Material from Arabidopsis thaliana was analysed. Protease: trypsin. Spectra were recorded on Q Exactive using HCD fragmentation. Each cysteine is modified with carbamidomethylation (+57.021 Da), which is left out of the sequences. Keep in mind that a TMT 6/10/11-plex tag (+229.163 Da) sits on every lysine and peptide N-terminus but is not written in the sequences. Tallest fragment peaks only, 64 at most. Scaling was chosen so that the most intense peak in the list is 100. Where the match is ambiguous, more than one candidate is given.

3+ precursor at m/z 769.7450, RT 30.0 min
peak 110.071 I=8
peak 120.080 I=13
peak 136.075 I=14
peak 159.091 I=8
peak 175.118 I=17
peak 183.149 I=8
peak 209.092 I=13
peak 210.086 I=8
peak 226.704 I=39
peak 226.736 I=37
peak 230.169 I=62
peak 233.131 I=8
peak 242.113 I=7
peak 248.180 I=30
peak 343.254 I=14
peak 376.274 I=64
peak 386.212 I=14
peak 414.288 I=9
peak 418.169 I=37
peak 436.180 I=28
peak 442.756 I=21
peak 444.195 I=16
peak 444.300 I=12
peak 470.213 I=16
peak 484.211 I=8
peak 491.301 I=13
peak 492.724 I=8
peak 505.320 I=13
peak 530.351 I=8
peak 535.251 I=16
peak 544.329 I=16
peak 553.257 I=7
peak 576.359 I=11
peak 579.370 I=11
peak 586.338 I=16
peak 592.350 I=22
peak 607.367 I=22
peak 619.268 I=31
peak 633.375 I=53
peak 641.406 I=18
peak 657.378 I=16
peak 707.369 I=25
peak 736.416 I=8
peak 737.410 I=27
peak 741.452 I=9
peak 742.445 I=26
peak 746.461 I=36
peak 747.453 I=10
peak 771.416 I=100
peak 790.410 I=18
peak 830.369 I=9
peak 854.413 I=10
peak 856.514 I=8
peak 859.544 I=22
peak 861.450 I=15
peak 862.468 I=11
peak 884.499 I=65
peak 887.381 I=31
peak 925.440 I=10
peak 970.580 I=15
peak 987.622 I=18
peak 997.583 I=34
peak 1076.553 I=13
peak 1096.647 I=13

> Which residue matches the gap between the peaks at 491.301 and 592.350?
The peaks are 101.049 apart, matching threonine (T) with residue mass 101.048.

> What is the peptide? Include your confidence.
- IENANILVANTAM[Oxidation]DTDK [99%]

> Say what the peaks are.
376.27 y1, 491.30 y2, 592.35 y3, 707.37 y4, 854.41 y5, 925.44 y6, 861.45 y14²⁺, 343.25 b1, 586.34 b3, 657.38 b4, 771.42 b5, 884.50 b6, 997.58 b7, 1096.65 b8, 790.41 y5-CH4SO, 444.30 a2, 856.51 a6, 230.17 whole tag

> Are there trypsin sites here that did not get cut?
No missed cleavages.

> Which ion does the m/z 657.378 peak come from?
It is b4 at m/z 657.378: the first 4 residues (IENA), charge 1+.

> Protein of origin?
T-complex protein 1 subunit beta (CCT2, Q940P8), residues 227 to 243.

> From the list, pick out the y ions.
y1, y2, y3, y4, y5, y6 and y14.